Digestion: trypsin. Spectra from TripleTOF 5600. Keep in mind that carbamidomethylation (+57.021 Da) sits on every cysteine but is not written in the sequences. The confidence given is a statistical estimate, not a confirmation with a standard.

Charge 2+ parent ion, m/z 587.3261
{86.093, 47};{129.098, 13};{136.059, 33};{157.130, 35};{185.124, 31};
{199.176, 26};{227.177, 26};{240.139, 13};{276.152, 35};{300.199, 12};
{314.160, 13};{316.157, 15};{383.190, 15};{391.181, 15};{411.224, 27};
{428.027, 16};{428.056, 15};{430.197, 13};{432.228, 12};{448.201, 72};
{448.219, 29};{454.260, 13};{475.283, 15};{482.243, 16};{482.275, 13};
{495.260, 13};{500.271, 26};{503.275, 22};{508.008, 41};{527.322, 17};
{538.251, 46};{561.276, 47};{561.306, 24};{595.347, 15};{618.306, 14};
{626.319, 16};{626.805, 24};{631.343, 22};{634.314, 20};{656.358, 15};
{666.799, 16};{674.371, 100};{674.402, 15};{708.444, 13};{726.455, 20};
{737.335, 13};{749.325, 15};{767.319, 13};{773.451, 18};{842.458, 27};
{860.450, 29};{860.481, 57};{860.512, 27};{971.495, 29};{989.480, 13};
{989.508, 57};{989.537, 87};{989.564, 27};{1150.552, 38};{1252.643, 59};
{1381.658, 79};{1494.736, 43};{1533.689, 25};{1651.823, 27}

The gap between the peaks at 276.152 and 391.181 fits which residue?
Subtraction gives 115.029, which matches the residue mass of aspartate (D) (115.027).

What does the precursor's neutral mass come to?
Evaluating 2 × (m/z − 1.00728) gives 1172.638 Da.

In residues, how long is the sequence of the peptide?
11 residues in total.

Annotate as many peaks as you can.
276.152 y2 | 391.181 y3 | 448.201 y4 | 674.371 y6 | 773.451 y7 | 860.481 y8 | 989.508 y9 | 495.260 y9^2+ | 500.271 b5 | 430.197 y4-18 | 656.358 y6-18 | 842.458 y8-18 | 971.495 y9-18 | 383.190 b4-18 | 595.347 b6-18

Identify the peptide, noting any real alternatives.
ALESVLLGDKE - high